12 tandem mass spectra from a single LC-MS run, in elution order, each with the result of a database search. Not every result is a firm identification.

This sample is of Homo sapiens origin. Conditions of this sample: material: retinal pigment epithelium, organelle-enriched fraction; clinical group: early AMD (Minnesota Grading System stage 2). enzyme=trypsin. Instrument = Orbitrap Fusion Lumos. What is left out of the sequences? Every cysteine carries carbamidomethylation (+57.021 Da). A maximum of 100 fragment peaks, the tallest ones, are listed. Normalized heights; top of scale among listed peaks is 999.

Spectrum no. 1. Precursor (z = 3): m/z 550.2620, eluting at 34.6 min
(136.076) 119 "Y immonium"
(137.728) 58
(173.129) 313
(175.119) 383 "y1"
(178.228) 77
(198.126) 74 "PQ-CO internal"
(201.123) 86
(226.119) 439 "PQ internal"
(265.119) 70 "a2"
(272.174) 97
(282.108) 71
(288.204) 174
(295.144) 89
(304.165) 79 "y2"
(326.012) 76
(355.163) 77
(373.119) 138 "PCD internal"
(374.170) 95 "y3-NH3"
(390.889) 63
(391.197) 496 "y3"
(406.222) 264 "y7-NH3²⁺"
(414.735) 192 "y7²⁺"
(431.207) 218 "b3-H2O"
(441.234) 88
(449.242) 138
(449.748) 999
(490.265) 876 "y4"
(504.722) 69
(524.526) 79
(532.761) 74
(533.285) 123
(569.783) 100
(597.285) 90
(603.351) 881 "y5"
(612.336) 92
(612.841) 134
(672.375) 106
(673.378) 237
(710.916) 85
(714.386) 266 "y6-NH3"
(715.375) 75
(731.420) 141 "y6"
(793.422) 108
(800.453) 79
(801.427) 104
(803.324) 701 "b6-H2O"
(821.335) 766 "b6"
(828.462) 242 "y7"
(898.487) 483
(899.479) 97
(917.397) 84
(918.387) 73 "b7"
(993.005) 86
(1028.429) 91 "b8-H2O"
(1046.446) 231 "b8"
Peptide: EYRPCDPQLVSER
Probability: 99%
Competing matches: n/a

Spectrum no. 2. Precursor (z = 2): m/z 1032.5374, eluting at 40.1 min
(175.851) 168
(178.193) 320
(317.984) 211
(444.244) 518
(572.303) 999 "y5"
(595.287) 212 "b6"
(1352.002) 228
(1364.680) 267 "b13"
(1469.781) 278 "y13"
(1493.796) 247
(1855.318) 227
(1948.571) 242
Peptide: ASELGHSLNENVLKPAQEK
Probability: 60%
Competing matches: n/a

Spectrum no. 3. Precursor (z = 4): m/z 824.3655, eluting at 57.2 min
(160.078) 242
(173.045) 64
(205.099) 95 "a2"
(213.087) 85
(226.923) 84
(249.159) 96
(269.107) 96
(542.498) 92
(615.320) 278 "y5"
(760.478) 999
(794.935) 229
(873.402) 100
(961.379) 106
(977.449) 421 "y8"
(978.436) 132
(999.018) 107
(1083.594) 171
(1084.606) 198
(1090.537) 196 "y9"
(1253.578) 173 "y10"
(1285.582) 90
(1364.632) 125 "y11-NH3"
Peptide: MTTACSPHNPQCTADLGAQYITCTPHYAK
Probability: 60%
Competing matches: n/a

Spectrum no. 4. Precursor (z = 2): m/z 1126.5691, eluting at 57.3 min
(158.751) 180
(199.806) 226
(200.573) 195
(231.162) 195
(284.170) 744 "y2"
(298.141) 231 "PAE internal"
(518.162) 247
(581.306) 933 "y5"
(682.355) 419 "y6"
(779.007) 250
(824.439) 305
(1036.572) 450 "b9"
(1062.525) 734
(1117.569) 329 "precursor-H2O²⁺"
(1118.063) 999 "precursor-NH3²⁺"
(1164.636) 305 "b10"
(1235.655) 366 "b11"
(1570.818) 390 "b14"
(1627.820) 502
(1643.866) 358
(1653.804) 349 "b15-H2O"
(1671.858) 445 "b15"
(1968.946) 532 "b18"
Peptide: RFPSAQHLVQAGFMTPAEHK
Probability: 90%
Competing matches: n/a

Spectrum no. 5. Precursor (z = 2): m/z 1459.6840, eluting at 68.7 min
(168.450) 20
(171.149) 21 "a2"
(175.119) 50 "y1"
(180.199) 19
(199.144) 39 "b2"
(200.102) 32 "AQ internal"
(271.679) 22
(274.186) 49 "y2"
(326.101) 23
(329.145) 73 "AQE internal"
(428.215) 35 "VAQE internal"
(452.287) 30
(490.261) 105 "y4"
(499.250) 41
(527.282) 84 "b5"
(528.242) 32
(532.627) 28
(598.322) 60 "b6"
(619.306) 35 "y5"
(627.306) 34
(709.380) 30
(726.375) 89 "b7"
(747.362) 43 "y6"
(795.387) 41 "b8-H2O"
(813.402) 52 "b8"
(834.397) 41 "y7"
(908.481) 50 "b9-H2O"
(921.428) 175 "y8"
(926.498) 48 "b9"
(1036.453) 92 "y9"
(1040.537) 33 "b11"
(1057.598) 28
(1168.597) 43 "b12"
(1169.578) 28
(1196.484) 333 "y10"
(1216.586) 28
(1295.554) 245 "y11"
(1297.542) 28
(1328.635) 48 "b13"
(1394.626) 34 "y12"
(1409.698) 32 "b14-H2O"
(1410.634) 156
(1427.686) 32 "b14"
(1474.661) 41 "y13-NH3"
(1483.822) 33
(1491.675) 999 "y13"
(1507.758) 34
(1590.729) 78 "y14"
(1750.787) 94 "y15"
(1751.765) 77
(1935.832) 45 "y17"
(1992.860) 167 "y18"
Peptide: VVAQEAQSLGGQCVPVVCDSSQESEVR
Probability: 99%
Competing matches: n/a

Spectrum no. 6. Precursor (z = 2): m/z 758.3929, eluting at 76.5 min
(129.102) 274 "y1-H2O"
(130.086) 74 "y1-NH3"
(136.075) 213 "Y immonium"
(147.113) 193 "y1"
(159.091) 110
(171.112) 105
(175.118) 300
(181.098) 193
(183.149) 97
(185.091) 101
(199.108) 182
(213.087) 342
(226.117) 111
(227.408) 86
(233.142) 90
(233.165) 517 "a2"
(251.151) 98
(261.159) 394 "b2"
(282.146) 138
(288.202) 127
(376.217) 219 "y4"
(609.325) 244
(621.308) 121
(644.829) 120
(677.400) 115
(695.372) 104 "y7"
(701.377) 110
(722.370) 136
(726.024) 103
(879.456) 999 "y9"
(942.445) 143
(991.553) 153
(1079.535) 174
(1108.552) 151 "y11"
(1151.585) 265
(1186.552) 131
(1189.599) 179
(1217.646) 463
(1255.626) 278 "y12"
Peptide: IFFTQPSYGVAASK
Probability: 90%
Competing matches: n/a

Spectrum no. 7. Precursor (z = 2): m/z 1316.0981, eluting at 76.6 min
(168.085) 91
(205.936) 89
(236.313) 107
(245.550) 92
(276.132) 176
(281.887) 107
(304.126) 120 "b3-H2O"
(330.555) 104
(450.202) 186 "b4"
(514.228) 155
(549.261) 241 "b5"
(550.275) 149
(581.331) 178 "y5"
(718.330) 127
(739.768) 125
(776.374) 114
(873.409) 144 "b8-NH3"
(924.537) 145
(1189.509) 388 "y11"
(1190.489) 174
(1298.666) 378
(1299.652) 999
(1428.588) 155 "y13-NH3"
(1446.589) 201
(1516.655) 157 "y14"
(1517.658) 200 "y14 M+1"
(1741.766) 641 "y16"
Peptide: SSFQVLNNPQAQQGCSCGSSFSIK
Probability: 90%
Competing matches: n/a

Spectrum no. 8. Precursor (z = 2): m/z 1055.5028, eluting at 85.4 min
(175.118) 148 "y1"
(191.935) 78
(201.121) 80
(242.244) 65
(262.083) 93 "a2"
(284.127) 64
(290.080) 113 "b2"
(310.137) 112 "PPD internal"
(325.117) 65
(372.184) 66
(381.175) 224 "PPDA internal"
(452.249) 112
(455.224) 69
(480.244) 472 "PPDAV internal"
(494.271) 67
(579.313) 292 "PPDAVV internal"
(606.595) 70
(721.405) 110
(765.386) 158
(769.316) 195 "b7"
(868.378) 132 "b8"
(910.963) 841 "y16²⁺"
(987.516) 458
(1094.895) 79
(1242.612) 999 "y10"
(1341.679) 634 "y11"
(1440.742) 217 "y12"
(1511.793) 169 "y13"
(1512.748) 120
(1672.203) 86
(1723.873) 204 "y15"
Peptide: CEPPDAVVWPQNVEQVSR
Probability: 90%
Competing matches: n/a

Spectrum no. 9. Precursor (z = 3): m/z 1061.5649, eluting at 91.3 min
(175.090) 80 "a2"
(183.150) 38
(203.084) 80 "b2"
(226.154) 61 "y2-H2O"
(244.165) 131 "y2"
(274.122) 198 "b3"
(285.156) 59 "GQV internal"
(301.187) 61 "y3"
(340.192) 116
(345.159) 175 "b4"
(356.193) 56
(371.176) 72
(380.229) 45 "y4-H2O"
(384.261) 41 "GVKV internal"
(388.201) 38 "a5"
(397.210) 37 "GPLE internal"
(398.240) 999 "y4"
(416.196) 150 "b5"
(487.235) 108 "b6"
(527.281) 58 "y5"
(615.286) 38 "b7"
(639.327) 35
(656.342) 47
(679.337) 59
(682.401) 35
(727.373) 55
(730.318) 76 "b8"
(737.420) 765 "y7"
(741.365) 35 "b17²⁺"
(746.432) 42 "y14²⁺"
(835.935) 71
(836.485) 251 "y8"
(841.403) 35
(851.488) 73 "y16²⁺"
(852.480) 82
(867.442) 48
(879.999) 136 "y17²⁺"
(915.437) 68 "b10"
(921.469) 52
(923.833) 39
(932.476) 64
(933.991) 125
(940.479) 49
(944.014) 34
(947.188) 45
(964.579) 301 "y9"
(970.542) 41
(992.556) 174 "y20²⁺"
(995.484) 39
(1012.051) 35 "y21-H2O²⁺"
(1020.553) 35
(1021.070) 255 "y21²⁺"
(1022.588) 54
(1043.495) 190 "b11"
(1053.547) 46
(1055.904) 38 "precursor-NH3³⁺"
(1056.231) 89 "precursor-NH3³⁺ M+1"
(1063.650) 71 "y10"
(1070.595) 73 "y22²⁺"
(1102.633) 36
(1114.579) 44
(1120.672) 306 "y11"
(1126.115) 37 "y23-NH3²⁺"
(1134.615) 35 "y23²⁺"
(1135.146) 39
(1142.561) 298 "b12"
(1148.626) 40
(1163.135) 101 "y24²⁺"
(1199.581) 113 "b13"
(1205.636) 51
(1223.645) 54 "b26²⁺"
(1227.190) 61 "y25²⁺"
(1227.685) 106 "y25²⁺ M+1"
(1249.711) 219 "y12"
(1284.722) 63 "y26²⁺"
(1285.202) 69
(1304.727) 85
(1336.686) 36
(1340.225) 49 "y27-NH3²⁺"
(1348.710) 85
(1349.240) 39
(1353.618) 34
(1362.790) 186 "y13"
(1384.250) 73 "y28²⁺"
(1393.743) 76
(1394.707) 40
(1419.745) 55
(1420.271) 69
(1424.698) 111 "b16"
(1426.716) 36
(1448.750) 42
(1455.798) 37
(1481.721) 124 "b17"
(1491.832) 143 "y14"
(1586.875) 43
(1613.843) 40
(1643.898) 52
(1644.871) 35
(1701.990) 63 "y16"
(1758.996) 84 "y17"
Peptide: AMAAAAQDKGQVGPGAGPLELEGVKVPLEPGPK
Probability: 99%
Competing matches: n/a

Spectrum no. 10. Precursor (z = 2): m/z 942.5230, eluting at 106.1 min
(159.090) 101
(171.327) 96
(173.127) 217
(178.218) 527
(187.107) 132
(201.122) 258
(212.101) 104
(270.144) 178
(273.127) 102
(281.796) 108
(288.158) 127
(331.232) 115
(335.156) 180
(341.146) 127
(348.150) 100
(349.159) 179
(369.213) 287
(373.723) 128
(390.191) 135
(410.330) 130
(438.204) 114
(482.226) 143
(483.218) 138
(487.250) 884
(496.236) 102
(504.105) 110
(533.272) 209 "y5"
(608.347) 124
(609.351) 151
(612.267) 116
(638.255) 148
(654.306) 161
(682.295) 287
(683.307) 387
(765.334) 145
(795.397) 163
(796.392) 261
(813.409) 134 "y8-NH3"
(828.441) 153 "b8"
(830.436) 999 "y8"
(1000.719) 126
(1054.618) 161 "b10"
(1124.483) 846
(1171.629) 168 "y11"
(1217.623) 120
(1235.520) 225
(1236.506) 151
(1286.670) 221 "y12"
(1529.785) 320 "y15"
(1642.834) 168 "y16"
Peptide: KLIGSVDDLLPSLPSSSR
Probability: 90%
Competing matches: n/a

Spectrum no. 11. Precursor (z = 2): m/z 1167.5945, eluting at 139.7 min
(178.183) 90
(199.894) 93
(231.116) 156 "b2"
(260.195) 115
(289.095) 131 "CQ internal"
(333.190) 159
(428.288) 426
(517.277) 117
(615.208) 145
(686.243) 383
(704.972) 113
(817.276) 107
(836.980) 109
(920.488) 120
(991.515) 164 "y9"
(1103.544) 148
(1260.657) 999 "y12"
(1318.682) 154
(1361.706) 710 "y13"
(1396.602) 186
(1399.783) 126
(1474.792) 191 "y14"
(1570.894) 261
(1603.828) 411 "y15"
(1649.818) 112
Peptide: VMVCQLEITPATSLEALTMAR
Probability: 90%
Competing matches: n/a

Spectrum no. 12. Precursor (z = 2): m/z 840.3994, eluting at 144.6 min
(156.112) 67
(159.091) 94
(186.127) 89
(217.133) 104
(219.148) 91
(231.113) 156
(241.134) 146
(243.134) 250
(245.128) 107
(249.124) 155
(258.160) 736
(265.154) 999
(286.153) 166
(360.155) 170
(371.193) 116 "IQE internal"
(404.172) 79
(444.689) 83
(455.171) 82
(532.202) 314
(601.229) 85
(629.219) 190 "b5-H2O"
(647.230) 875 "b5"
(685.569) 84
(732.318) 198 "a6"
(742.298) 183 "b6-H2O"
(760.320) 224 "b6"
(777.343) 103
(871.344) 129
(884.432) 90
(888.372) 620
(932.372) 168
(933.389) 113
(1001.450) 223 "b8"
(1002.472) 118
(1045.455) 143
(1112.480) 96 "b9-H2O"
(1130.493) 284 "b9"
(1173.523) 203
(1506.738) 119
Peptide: EDLECLIQEQM[Oxidation]KK
Probability: 80%
Competing matches: n/a